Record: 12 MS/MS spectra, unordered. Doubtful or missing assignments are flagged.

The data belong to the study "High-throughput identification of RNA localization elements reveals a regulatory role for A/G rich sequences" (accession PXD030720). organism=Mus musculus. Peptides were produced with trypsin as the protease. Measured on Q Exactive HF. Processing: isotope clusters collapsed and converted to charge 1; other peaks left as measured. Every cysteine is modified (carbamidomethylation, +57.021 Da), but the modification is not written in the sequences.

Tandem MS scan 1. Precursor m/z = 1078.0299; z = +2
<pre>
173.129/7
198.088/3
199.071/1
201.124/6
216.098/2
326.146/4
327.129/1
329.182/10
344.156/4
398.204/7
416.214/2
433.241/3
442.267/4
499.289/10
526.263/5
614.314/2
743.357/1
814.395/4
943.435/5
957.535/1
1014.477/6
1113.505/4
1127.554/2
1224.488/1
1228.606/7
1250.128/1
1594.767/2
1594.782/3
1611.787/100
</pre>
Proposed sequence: SLQSQPGTQTLAEAEDGPPTK (prob. 99%)
Matched peaks: 173.13 a2; 198.09 int(QS-H2O); 201.12 b2; 216.10 int(QS); 326.15 int(QSQ-H2O); 329.18 b3; 344.16 int(QSQ); 398.20 b4-H2O; 416.21 b4; 442.27 y4; 499.29 y5; 526.26 b5-H2O; 614.31 y6; 743.36 y7; 814.40 y8; 943.44 y9; 1014.48 y10; 1127.55 y11; 1228.61 y12; 1594.77 y16-NH3; 1611.79 y16

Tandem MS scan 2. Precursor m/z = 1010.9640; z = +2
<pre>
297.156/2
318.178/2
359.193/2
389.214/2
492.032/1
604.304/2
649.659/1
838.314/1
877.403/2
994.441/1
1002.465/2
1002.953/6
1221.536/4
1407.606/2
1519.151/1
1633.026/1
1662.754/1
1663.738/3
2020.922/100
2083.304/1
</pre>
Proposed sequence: KTEPSAWTQDTGDTNANGK (prob. 90%)
Matched peaks: 318.18 y3; 359.19 b3; 389.21 y4; 604.30 y6; 877.40 y9; 1002.47 precursor-NH3++; 1221.54 y12; 1407.61 y13; 1662.75 y16; 2020.92 precursor

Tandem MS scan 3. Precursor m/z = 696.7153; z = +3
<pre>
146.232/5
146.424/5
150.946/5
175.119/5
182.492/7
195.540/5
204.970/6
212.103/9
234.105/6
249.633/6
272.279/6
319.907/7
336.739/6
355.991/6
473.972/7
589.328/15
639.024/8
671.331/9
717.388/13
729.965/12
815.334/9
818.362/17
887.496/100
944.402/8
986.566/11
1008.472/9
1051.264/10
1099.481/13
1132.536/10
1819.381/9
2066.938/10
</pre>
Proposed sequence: TAGTQTIQTISVGLQTEALR (prob. 90%)
Matched peaks: 175.12 y1; 212.10 b3-H2O; 589.33 y5; 717.39 y6; 887.50 y8; 986.57 y9

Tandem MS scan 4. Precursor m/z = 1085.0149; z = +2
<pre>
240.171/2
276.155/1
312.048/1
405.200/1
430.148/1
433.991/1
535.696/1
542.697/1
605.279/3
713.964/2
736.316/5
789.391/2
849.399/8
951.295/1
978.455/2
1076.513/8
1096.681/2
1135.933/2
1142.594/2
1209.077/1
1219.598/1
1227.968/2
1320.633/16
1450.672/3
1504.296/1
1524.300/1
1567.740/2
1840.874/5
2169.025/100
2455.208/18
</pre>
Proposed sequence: ITDFDKETQELLMAEEEK (prob. 90%)
Matched peaks: 276.16 y2; 405.20 y3; 605.28 y5; 736.32 y6; 789.39 y13++; 849.40 b7; 1076.51 precursor-NH3++; 1219.60 y10; 1320.63 b11; 2169.03 precursor

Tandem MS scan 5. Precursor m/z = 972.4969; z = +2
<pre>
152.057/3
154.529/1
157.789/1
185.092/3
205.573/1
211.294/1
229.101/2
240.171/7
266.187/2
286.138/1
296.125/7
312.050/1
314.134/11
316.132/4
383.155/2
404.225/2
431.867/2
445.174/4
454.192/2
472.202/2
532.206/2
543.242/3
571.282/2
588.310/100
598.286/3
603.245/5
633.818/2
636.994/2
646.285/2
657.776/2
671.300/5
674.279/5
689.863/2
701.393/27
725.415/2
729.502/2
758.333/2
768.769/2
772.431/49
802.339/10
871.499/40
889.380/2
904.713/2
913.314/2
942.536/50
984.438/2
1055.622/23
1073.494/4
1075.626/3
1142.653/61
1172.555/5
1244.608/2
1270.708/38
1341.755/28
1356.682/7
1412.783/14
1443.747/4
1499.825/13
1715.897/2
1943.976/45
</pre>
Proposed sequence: MPSESAAQSLAVALPSQTR (prob. 99%)
Matched peaks: 185.09 int(PS); 229.10 b2; 296.13 int(PSE-H2O); 314.13 int(PSE); 316.13 b3; 404.23 y3; 445.17 b4; 472.20 int(PSESA); 532.21 b5; 543.24 int(PSESAA); 571.28 y5-NH3; 588.31 y5; 603.25 b6; 646.29 a7; 674.28 b7; 701.39 y6; 772.43 y7; 802.34 b8; 871.50 y8; 942.54 y9; 984.44 b10-H2O; 1055.62 y10; 1073.49 b11; 1142.65 y11; 1172.56 b12; 1270.71 y12; 1341.76 y13; 1356.68 b14; 1412.78 y14; 1499.83 y15; 1715.90 y17; 1943.98 precursor

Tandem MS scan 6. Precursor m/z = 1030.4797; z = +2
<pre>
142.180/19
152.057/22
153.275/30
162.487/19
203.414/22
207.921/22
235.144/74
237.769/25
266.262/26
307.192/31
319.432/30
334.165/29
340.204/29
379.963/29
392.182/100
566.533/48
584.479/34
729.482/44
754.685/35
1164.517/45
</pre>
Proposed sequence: YVEVYEINNEDVDALM(+15.99)K (prob. 60%)
Matched peaks: 235.14 a2; 392.18 b3; 1164.52 y10

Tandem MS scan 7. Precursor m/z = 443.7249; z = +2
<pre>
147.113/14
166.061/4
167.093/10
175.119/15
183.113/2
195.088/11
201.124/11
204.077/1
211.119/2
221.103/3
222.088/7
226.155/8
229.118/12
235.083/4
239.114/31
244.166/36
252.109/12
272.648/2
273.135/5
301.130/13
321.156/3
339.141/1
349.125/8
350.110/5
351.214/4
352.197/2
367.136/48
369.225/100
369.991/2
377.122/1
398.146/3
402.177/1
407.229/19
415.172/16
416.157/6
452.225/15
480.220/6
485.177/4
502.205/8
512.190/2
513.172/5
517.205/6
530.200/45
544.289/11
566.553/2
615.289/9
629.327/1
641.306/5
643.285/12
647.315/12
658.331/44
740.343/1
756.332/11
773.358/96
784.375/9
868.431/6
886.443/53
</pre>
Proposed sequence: IDNHYPK (prob. 99%)
Matched peaks: 147.11 y1; 201.12 a2; 226.16 y2-H2O; 229.12 b2; 244.17 y2; 272.65 y4++; 321.16 y5-NH3++; 367.14 int(DNH); 407.23 y3; 415.17 int(NHY); 452.23 a4; 480.22 b4; 530.20 int(DNHY); 544.29 y4; 615.29 a5; 641.31 y5-NH3; 643.29 b5; 658.33 y5; 740.34 b6; 756.33 y6-NH3; 773.36 y6; 886.44 precursor

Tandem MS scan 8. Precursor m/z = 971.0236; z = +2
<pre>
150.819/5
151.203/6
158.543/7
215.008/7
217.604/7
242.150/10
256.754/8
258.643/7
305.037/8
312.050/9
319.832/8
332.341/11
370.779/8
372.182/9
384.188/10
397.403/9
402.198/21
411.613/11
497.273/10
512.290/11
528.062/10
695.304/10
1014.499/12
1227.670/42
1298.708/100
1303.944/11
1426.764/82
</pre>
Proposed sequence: ATQTLQANEAANDVLILR (prob. 60%)
Matched peaks: 242.15 int(LQ); 384.19 b4-H2O; 402.20 b4; 497.27 b5-H2O; 1227.67 y11; 1298.71 y12; 1426.76 y13

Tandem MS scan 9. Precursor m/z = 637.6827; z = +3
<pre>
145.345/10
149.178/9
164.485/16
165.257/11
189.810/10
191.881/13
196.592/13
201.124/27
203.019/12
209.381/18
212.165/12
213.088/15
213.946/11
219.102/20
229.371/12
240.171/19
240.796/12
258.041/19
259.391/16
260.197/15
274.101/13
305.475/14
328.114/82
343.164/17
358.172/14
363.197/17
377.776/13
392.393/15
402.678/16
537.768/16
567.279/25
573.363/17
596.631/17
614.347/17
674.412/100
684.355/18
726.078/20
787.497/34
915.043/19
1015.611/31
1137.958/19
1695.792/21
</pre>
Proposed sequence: EVLGDAVPDDILTEAILK (prob. 90%)
Matched peaks: 201.12 a2; 260.20 y2; 328.11 int(PDD); 343.16 int(GDAV); 567.28 b6-H2O; 573.36 y5; 614.35 y11++; 674.41 y6; 684.36 b7; 787.50 y7; 1015.61 y9

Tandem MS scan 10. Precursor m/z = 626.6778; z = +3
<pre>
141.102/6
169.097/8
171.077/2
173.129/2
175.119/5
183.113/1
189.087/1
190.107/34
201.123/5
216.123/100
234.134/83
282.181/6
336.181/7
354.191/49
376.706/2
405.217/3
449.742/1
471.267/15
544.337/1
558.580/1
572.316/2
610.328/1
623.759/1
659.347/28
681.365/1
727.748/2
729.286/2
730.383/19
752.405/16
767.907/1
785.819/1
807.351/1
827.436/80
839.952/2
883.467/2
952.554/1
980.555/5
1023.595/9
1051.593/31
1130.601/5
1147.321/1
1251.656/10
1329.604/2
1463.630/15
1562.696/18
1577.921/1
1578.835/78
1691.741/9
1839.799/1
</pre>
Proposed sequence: LSVPSRTPAAAPASTPAQR (prob. 99%)
Matched peaks: 141.10 int(PA-CO); 169.10 int(PA); 171.08 int(ST-H2O); 173.13 a2; 175.12 y1; 183.11 b2-H2O; 189.09 int(ST); 201.12 b2; 282.18 b3-H2O; 405.22 y8-H2O++; 449.74 y9++; 471.27 y4; 572.32 y5; 610.33 int(PSRTPA); 659.35 y6; 730.38 y7; 827.44 y8; 952.55 a10; 980.56 b10; 1023.60 a11; 1051.59 b11; 1578.84 y16

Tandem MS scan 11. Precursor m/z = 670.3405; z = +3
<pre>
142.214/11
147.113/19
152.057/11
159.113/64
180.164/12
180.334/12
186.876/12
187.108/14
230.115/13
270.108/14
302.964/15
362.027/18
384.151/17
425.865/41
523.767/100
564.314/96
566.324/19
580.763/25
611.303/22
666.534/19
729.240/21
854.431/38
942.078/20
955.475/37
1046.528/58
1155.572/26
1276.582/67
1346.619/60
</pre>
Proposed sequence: ESDLPSAILQTSGVSEFTK (prob. 60%)
Matched peaks: 147.11 y1; 611.30 y5; 854.43 y8; 955.48 y9; 1155.57 b11

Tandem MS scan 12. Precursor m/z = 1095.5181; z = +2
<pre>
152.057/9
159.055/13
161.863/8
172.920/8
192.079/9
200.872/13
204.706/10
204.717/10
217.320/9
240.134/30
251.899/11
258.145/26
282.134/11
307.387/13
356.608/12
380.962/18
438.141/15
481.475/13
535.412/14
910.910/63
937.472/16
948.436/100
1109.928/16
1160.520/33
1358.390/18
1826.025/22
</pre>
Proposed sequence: GSLIPEGATGFPDPGSTSENTR (prob. 60%)
Matched peaks: 240.13 b3-H2O; 258.15 b3; 948.44 y9; 1160.52 y11